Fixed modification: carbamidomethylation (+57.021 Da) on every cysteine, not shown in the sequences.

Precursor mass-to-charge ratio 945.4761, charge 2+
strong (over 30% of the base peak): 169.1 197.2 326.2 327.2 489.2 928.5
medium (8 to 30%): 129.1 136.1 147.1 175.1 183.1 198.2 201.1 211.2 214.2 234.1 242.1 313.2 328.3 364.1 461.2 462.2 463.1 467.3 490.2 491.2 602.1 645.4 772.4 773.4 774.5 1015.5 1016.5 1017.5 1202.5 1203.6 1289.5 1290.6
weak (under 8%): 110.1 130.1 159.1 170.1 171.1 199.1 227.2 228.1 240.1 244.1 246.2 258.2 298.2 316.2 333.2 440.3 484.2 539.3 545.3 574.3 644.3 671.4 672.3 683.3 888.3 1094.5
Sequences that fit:
#1 (+26)-VAEYLSWGADARPDVSK: fairly high
Modified residues: an acetaldehyde adduct on the N-terminus; Theoretical neutral mass: 1888.9319 Da; Error: +3.0 ppm; Bonds covered: 10 of 16; Protein: Uncharacterized protein (SPN3US_0022, G5DEB5); Protein's organism: Salmonella phage; Precursor neutral mass: 1888.938 Da; Order not shown by the fragments: V1-A2, S6-W7, G8-D10, A11-R12, P13-D14
Explained peaks: 129.1 is y1-H2O, 136.1 is immonium Y, 147.1 is y1, 159.1 is immonium W, 169.1 is a2, 197.2 is b2, 234.1 is y2, 298.2 is a3, 316.2 is y3-NH3, 326.2 is b3, 333.2 is y3, 461.2 is a4, 489.2 is b4, 545.3 is y5, 574.3 is a5, 602.1 is b5, 671.4 is b6-H2O, 672.3 is b6-NH3, 683.3 is y6-H2O, 772.4 is y7, 1015.5 is y10

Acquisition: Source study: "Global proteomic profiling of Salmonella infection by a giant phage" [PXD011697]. Source organism: Salmonella phage SPN3US. Cleaved with trypsin. Instrument: Orbitrap Fusion Lumos. Fragment masses are of low resolution, good to about 0.5 m/z.